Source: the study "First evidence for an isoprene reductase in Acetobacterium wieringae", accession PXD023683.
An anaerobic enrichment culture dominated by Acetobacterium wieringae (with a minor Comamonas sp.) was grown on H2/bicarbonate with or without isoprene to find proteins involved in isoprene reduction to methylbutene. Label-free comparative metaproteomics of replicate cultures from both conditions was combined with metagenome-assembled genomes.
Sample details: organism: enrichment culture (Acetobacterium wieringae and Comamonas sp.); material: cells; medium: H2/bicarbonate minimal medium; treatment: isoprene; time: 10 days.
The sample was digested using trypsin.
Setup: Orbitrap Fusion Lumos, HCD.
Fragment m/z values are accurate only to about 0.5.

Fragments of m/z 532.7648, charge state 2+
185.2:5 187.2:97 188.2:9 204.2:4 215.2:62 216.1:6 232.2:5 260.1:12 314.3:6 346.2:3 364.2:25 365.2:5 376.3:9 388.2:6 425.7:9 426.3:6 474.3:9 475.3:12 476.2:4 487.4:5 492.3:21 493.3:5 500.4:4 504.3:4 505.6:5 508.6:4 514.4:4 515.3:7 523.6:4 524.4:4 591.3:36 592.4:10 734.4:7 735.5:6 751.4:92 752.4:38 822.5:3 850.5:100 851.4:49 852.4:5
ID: TLVC(cam)VQC(cam)GK 99%
Elemental formula: C43H77N13O14S2 | Calculated monoisotopic mass: 1063.5154 Da | Matched intensity: 85% | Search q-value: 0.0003 | Observed mass: 1063.515 Da | Stretches of unproven order: T1-L2, G8-K9
Marked peaks: 204.2: y2, 364.2: y3, 492.3: y4, 591.3: y5, 751.4: y6, 376.3: y6++, 850.5: y7, 425.7: y7++, 215.2: b2, 314.3: b3, 474.3: b4, 346.2: y3-H2O, 475.3: y4-NH3, 734.4: y6-NH3, 187.2: a2, 365.2: y3 M+1, 476.2: y4-NH3 M+1, 493.3: y4 M+1, 592.4: y5 M+1, 752.4: y6 M+1, 851.4: y7 M+1